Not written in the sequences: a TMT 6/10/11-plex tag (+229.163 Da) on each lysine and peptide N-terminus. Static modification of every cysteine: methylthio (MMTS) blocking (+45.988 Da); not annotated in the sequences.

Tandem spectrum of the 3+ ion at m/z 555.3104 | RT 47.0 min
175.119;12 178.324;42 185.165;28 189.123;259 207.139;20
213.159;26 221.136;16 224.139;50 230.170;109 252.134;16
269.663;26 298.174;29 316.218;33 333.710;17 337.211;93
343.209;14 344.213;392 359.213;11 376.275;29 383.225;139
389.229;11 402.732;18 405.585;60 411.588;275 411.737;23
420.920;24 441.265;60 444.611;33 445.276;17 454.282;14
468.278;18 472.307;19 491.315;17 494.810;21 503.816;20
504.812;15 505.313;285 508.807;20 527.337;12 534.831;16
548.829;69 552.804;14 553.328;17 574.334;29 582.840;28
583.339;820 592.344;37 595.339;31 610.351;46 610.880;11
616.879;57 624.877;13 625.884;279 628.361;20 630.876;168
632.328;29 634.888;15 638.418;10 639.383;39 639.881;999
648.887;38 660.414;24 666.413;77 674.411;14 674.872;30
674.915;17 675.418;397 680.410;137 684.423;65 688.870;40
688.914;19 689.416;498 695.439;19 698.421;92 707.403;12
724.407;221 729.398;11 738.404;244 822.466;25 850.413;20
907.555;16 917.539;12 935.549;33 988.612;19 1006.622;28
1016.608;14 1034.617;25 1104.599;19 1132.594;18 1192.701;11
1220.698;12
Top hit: NPPGGKSS(+79.97)LVLG
Probability correct: 0.90
Next best: NPPGGKS(+79.97)SLVLG - 0.10
Modifications: phosphorylation on S8; Elemental formula: C65[13C]8H125N16[15N]2O23P; Calculated monoisotopic mass: 1662.9112 Da; Intensity explained: 56%; Backbone bonds with an ion: 8 of 11; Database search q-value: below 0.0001; Precursor neutral mass: 1662.909 Da; Order not shown by the fragments: P3-G4, G5-K6, L11-G12
Assigned peaks for the first candidate:
189.12: y(2)
344.21: b(1)
441.27: b(2)
595.34: b(4)
505.31: b(6)++
548.83: b(7)++
632.33: b(8)++
688.87: b(9)++
738.40: b(10)++
583.34: b(8)-H3PO4++
639.88: b(9)-H3PO4++
689.42: b(10)-H3PO4++
729.40: b(10)-H2O++
316.22: a(1)
185.17: internal LV-CO
213.16: internal LV
252.13: internal PPG
472.31: internal GGK
666.41: internal PPGGK
230.17: tag ion

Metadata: Sampled organism(s): Mus musculus. Experimental condition: strain: C57BL/6J; material: quadriceps muscle; extract: TiO2 phosphopeptide enrichment (acetyl-lysine flow-through); sex: female; mixed groups: young, aged, aged + Corylin, pooled reference. The proteins underwent trypsin digestion. Mass spectrometer: Orbitrap Fusion Lumos.